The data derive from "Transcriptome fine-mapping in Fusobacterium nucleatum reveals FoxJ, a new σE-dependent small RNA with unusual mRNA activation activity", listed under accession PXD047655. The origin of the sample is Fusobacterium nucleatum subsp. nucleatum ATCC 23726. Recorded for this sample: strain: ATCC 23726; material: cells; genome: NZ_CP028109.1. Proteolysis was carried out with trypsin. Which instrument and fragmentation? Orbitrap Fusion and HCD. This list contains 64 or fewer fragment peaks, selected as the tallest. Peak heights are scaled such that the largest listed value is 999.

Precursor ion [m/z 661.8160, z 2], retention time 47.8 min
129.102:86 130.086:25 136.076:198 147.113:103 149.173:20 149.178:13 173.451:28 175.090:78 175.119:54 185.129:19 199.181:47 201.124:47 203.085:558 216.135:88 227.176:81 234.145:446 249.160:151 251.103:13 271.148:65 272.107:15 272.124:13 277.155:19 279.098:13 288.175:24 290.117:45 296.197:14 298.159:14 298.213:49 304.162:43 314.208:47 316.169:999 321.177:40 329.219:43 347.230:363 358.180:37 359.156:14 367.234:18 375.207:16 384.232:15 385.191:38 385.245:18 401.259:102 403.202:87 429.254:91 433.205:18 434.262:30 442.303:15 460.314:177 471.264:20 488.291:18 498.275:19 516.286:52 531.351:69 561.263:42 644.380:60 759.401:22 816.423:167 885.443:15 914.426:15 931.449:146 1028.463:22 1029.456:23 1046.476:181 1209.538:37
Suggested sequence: IYDN[+0.9840]GVVQEER (prob. 0.99)
Modified residues: deamidation on N4
Elemental formula: C56H87N15O22
Calculated monoisotopic mass: 1321.6150 Da
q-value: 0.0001
Organism: Fusobacterium nucleatum
Order not shown by the fragments: none
Peak assignments: 175.12 -> y1, 304.16 -> y2, 433.21 -> y3, 561.26 -> y4, 759.40 -> y6, 816.42 -> y7, 931.45 -> y8, 1046.48 -> y9, 1209.54 -> y10, 277.16 -> b2, 914.43 -> y8-NH3, 1028.46 -> y9-H2O, 1029.46 -> y9-NH3, 249.16 -> a2, 272.12 -> internal N[+0.9840]GV, 136.08 -> Y immonium